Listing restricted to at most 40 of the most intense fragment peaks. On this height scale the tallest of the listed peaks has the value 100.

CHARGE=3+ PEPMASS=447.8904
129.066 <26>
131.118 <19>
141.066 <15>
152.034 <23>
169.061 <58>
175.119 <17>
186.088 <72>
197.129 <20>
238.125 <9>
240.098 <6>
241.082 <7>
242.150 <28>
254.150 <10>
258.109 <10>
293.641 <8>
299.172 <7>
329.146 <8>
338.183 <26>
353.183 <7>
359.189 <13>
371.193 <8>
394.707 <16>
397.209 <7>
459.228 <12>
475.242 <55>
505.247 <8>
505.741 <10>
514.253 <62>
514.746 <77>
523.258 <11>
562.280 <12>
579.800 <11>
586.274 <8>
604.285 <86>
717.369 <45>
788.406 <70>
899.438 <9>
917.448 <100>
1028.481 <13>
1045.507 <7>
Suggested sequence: EIAQMFLNM(ox)TK
Match confidence: 0.20
Competing matches: EIAQM(ox)FLNMTK (0.15)
Neutral mass: 1340.649 Da
Fragment matches for the first candidate: 514.746: y8²⁺, 1028.481: y8, 505.741: y8-H2O²⁺
Looks chimeric with: GQLQEAIEHYR (3+), giving 175.119: y1, 186.088: b2, 299.172: b3, 338.183: y2, 475.242: y3, 604.285: y4, 717.369: y5, 788.406: y6, 917.448: y7, 1045.507: y8

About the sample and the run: In terms of species, the sample is from Homo sapiens. Conditions of this sample: material: gel band of OGT protein; extract: SDS-PAGE in-gel trypsin digest. The sample was digested using trypsin. Which instrument and fragmentation? Orbitrap Fusion Lumos and HCD.